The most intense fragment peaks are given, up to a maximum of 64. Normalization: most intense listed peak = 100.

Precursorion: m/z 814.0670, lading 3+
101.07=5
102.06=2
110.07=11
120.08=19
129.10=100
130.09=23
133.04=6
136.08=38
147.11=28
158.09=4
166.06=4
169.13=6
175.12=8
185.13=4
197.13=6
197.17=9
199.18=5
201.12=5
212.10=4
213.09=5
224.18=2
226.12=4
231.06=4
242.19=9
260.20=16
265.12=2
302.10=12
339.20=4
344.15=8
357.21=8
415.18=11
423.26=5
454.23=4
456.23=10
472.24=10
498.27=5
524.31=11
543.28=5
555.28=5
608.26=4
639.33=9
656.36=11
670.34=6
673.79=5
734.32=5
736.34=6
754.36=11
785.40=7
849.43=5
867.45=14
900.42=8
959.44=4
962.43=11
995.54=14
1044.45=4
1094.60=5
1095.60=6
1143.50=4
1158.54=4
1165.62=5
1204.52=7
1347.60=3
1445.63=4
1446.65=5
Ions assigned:
- 102.06: immonium E
- 129.10: y1-H2O
- 130.09: y1-NH3
- 133.04: immonium C(cam)
- 136.08: immonium Y
- 147.11: y1
- 185.13: int AI
- 224.18: b2-H2O
- 231.06: int DD
- 242.19: b2
- 260.20: y2
- 265.12: int TY
- 302.10: int DDA
- 339.20: b3-H2O
- 344.15: int LDD
- 357.21: b3
- 415.18: int LDDA
- 423.26: y3
- 454.23: b4-H2O
- 472.24: b4
- 498.27: y8²⁺
- 524.31: y4
- 543.28: b5
- 639.33: y5
- 656.36: b6
- 673.79: b12²⁺
- 736.34: y6-H2O
- 754.36: y6
- 785.40: b7
- 849.43: y7-H2O
- 867.45: y7
- 900.42: b8
- 995.54: y8
- 1094.60: y9
- 1095.60: y9 13C
- 1143.50: b10-H2O
- 1165.62: y10
- 1445.63: b13
- 1446.65: b13 13C
Proposed sequence: KLDDAIEDC[+57.0215]TNAVKLDDTYIK
Certainty: 99%
Theoretical neutral mass: 2439.1839 Da
Precursor mass error: -1.9 ppm
Share of listed intensity explained: 74%
From protein: DnaJ homolog subfamily C member 7 (DNAJC7, Q99615)
Position in protein: 309-329
Taxon: Homo sapiens
Precursor neutral mass: 2439.179 Da

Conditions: The sample comes from Homo sapiens. Recorded for this sample: material: peripheral blood mononuclear cells; treatment: untreated control; extract: nuclear proteins; method: Q Exactive LC-MS/MS. Proteins were proteolysed with trypsin. Dissociation method: HCD.